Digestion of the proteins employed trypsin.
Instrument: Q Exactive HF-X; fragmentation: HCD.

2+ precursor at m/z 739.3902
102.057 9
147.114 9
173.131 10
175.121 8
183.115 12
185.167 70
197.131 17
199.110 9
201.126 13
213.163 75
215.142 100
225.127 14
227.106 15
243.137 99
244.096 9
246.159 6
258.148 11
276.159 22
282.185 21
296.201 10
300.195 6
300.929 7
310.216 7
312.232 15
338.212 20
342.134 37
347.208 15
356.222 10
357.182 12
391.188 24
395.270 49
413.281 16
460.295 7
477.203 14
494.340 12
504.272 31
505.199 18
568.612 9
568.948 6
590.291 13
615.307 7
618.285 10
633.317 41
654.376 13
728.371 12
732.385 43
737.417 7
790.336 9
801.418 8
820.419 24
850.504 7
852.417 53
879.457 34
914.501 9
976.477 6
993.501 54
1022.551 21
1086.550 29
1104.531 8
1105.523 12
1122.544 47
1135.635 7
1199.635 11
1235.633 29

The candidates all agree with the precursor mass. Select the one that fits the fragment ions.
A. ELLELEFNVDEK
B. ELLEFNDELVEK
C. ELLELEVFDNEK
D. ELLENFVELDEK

D fits best. Looking at matched b and y ions, we get 8 for A, 8 for B, 7 for C and 12 for D.

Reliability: good, 90%
Interpreted peaks:
102.057 → a1
147.114 → y1
215.142 → a2
225.127 → b2-18
243.137 → b2
244.096 → EN internal
258.148 → y2-18
276.159 → y2
338.212 → b3-18
356.222 → b3
357.182 → LEN internal
391.188 → y3
504.272 → y4
615.307 → y5-18
633.317 → y5
728.371 → b6-18
732.385 → y6
879.457 → y7
976.477 → y8-17
993.501 → y8
1104.531 → y9-18
1105.523 → y9-17
1122.544 → y9
1235.633 → y10